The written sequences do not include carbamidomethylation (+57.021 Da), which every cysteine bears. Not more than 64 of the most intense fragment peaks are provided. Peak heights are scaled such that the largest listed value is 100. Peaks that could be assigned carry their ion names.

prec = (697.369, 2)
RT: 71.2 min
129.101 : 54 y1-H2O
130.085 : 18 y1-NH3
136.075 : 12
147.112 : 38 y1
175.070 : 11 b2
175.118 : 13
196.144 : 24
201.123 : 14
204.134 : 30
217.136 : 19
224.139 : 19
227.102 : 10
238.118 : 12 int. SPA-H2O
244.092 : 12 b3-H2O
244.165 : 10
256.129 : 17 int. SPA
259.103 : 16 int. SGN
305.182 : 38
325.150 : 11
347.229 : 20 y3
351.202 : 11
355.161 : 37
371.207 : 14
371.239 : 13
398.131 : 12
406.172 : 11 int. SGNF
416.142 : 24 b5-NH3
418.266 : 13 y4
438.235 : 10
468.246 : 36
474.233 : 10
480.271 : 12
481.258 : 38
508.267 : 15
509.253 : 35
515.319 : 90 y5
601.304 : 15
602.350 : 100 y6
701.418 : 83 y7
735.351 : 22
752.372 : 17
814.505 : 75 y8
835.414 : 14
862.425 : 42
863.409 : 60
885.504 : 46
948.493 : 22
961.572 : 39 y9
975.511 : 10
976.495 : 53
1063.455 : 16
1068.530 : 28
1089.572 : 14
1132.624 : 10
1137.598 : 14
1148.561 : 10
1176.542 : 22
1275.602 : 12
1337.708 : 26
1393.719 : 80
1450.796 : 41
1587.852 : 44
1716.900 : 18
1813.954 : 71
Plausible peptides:
* SSSGNFLVSPASIK | 99%
PTMs: none
Elemental formula: C61H100N16O21
Monoisotopic mass: 1392.7249 Da
Intensity explained: 36%
Bonds covered: 9 of 13
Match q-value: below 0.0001

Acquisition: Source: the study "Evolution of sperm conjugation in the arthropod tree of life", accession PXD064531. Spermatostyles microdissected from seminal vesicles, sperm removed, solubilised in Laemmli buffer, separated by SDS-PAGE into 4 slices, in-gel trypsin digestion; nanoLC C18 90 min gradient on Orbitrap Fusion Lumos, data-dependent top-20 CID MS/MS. Recorded for this sample: organism: Cuerna striata; material: spermatostyles (pooled from several males); extract: SDS-PAGE gel slice, in-gel tryptic digest; fraction: gel slice 3. Digest: trypsin. The measurements were made on Orbitrap Fusion Lumos.